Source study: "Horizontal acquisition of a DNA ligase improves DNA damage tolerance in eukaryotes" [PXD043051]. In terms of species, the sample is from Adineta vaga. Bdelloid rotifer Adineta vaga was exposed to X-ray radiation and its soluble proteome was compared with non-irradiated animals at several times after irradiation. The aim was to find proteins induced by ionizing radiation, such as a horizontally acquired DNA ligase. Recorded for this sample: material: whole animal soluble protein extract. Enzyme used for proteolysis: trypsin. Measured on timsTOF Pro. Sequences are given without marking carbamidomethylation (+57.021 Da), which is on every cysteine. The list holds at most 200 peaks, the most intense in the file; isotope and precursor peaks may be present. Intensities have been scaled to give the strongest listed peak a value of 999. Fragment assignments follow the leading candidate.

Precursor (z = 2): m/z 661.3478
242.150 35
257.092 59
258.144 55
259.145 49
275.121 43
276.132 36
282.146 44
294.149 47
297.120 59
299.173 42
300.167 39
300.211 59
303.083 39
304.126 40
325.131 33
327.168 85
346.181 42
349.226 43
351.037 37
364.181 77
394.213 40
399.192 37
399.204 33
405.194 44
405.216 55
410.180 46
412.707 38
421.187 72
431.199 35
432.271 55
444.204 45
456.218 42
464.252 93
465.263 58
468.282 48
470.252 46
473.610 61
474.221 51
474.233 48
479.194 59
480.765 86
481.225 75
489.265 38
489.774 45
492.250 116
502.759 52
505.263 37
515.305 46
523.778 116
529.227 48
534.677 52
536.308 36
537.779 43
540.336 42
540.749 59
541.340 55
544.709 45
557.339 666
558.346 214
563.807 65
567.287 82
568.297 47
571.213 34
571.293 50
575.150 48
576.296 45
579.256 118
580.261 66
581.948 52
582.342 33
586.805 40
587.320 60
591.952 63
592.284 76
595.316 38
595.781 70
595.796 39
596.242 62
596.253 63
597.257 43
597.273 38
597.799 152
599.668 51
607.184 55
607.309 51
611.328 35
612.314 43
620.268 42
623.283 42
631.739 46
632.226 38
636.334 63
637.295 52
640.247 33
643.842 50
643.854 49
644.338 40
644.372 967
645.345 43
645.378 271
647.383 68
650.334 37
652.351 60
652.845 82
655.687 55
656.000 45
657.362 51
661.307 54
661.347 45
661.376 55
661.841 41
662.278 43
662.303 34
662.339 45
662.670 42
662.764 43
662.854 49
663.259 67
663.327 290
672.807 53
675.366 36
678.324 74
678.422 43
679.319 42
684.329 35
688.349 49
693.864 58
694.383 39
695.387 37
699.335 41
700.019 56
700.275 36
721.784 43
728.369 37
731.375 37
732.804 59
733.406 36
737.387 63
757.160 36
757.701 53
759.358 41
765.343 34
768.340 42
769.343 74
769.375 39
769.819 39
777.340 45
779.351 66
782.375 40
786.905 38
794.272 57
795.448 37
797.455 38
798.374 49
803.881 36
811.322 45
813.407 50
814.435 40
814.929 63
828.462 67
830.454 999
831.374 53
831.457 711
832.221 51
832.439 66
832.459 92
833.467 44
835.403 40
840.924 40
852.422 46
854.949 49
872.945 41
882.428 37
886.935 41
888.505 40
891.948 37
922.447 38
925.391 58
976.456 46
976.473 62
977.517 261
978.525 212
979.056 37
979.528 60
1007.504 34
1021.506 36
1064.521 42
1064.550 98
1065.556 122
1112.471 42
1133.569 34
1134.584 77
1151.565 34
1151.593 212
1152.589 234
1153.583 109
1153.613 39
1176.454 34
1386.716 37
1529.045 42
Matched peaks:
557.339 → y5
644.372 → y6
830.454 → y7
977.517 → y8
489.265 → y8^2+
1064.550 → y9
1151.593 → y10
576.296 → y10^2+
258.144 → b3
492.250 → b5
678.324 → b6
523.778 → y9-H2O^2+
1133.569 → y10-H2O
567.287 → y10-H2O^2+
327.168 → b4-H2O
474.233 → b5-H2O
464.252 → a5
650.334 → a6
652.351 → precursor-H2O^2+
652.845 → precursor-NH3^2+
661.347 → precursor^2+
421.187 → internal SFW
558.346 → y5 iso1
645.378 → y6 iso1
831.457 → y7 iso1
832.459 → y7 iso2
833.467 → y7 iso3
978.525 → y8 iso1
979.528 → y8 iso2
1065.556 → y9 iso1
1152.589 → y10 iso1
1153.583 → y10 iso2
Peptide call: AVSSFWSPTALR, 99%
Molecular formula: C61H92N16O17
Theoretical neutral mass: 1320.6826 Da
Precursor error: -1.2 ppm
Intensity explained: 43%
Cleavages seen: 6 of 11
Protein: Acyl-CoA synthetase short-chain family member 3, mitochondrial (XAT740_LOCUS43657, A0A815XTE4)
Residues whose order the peaks leave open: A1-V2, P8-R12